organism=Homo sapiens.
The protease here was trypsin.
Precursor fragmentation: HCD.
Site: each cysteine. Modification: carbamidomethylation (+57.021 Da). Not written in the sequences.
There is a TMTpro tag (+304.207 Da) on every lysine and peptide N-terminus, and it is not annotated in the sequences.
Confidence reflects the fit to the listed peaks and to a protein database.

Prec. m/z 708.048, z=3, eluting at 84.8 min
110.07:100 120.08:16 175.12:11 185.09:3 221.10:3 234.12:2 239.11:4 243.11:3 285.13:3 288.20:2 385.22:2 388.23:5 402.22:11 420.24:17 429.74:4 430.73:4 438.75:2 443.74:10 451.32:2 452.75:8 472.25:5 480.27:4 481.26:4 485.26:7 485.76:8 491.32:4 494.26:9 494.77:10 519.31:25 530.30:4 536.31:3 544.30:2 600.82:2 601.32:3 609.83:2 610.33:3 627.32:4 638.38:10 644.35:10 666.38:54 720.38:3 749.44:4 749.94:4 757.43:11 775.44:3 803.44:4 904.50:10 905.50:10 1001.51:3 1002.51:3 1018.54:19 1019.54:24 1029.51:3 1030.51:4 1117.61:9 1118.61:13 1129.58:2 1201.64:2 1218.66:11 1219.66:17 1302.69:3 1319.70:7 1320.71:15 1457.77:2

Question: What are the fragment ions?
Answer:
110.07,Imm-H
120.08,Imm-F
175.12,y1
221.10,int HT-H2O
239.11,int HT
243.11,int NQ
285.13,int FH
288.20,y2
385.22,y3-NH3
402.22,b4²⁺
420.24,b1
443.74,b5-H2O²⁺
452.75,b5²⁺
491.32,a2
494.26,b6-H2O²⁺
494.77,b6-H2O²⁺+i
519.31,b2
530.30,y4
600.82,b8-H2O²⁺
601.32,b8-H2O²⁺+i
609.83,b8²⁺
610.33,b8²⁺+i
627.32,y5-NH3
638.38,a3
644.35,y5
666.38,b3
720.38,y12-NH3²⁺
757.43,y6
775.44,a4
803.44,b4
1001.51,y8-NH3
1002.51,y8-NH3+i
1018.54,y8
1019.54,y8+i
1117.61,y9
1302.69,y11-NH3
1319.70,y11

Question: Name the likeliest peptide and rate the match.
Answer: DVFHTTVNFINQNLR
Confidence in the match: 99%

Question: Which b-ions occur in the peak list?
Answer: b1, b2, b3, b4, b5 and b8.

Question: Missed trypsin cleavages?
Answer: Missed sites: 0.

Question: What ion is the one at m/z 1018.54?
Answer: The ion observed at m/z 1018.54 is y8. It represents the last 8 residues (NFINQNLR), charge 1+.

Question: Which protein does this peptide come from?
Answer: BH3-interacting domain death agonist (BID, P55957), residues 169 to 183.